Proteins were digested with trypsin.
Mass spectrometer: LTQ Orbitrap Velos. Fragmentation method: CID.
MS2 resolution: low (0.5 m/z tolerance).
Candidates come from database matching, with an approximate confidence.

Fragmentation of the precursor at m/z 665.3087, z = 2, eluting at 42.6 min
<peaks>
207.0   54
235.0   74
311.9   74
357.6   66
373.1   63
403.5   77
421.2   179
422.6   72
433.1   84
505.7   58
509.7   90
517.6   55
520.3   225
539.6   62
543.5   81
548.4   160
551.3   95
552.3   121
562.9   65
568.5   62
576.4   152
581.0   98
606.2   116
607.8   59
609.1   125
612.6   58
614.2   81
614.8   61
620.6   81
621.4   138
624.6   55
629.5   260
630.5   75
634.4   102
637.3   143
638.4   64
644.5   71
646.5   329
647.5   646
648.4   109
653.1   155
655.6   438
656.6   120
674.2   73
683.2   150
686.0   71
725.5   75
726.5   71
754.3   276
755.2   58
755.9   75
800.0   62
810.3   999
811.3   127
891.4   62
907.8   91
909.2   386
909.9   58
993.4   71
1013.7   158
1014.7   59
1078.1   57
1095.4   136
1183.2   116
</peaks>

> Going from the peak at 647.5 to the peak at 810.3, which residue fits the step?
Subtraction gives 162.8, which matches the residue mass of tyrosine (Y) (163.1).

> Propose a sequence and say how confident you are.
- SFWVYADDAQK (0.99)

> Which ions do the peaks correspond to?
ion	m/z
a2	207.0
b2	235.0
b3	421.2
b4	520.3
y9^2+	548.4
y5	576.4
y6	647.5
y6 13C	648.4
b5	683.2
b6	754.3
b6 13C	755.2
y7	810.3
y7 13C	811.3
y8-H2O	891.4
y8	909.2
y9	1095.4

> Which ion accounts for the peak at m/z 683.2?
m/z 683.2, ion b5, the first 5 residues (SFWVY), charge 1+.

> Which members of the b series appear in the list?
b2, b3, b4, b5 and b6.